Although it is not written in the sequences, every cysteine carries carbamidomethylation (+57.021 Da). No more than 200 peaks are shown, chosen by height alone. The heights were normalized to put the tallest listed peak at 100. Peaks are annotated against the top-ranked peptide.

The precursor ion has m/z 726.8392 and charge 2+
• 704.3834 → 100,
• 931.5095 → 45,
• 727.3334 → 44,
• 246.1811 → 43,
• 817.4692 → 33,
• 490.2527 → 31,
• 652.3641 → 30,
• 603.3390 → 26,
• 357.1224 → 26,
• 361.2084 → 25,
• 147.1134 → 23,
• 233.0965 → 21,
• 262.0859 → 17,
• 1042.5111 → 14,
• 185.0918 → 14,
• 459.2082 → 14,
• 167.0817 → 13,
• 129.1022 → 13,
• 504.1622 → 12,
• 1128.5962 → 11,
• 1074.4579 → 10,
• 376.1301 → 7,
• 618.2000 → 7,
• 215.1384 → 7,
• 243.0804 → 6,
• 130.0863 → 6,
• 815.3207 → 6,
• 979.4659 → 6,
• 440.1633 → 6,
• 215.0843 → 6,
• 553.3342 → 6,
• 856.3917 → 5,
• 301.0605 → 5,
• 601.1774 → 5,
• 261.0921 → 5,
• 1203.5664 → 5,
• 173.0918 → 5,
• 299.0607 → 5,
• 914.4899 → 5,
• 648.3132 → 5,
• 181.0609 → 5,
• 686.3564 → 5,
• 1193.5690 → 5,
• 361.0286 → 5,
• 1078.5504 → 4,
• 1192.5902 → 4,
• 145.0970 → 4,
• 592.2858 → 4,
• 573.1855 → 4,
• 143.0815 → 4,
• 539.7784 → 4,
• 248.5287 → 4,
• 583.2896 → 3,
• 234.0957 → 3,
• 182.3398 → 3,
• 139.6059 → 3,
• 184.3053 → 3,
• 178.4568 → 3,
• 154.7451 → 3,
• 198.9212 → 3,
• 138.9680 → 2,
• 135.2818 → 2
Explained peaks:
- 129.1022: y1-H2O
- 130.0863: y1-NH3
- 147.1134: y1
- 215.1384: int. IT
- 233.0965: a2
- 243.0804: b2-H2O
- 246.1811: y2
- 261.0921: b2
- 262.0859: int. NM[Oxidation]
- 357.1224: b3-H2O
- 361.2084: y3
- 376.1301: int. NM[Oxidation]N
- 459.2082: int. TLED
- 490.2527: y4
- 504.1622: b4-H2O
- 539.7784: y9++
- 603.3390: y5
- 618.2000: b5-H2O
- 704.3834: y6
- 817.4692: y7
- 914.4899: y8-NH3
- 931.5095: y8
- 1074.4579: b9-H2O
- 1078.5504: y9
- 1128.5962: y10-CH4SO
- 1192.5902: y10
Putative IDs:
- EMNM[Oxidation]NITLEDVK (very high, 99%)
PTMs: oxidation on M4
Backbone bonds with an ion: 10 of 11
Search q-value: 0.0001

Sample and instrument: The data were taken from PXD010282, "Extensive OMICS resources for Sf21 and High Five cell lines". The study's record names Spodoptera frugiperda and Trichoplusia ni. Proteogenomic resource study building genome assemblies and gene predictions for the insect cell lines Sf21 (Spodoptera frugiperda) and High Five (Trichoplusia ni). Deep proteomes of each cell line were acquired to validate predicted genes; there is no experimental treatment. Sample conditions: strain: High Five; material: cells; extract: tryptic peptides, high pH reversed-phase prefractionated; method: MaxQuant Andromeda peak list, HCD FTMS. Digestion of the proteins employed trypsin. Fragment peaks have been charge-reduced to 1+ wherever their charge could be determined.